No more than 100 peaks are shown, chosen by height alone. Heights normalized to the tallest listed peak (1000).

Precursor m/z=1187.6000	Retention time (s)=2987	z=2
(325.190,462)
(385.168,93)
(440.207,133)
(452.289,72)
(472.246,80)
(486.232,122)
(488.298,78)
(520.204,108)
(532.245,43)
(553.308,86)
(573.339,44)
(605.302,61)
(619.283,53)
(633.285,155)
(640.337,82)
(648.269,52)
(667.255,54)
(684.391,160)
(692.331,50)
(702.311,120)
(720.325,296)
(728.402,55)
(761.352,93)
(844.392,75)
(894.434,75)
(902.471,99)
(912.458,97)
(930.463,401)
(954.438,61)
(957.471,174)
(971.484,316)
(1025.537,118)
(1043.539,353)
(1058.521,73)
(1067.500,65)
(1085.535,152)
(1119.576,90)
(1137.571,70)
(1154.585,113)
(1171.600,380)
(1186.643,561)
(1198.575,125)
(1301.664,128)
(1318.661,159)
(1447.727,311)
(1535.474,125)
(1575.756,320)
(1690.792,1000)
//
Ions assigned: 385.168 int. PTAD, 452.289 int. PILQ, 520.204 int. FEQD, 633.285 b6, 684.391 y6, 702.311 b7-H2O, 720.325 b7, 912.458 b9-H2O, 930.463 b9, 1025.537 b10-H2O, 1043.539 b10, 1154.585 b11-NH3, 1171.600 b11, 1301.664 b12-NH3, 1318.661 b12, 1447.727 b13, 1575.756 b14, 1690.792 b15
Likeliest peptide: TPTADFSPILQFEQDPVQILD - probable
Mods: none
Calculated monoisotopic mass: 2373.1740 Da
Error: +4.8 ppm
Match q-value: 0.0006
Measured neutral mass: 2373.185 Da
Termini: one end was not made by the enzyme

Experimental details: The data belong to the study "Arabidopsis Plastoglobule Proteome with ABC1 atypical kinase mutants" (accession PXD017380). The biological material was derived from Arabidopsis thaliana. Sample details: strain: Col-0; time: 2.5 weeks growth; medium: soil, 16 hour photoperiod. The sample was digested using trypsin. Instrument | Q Exactive.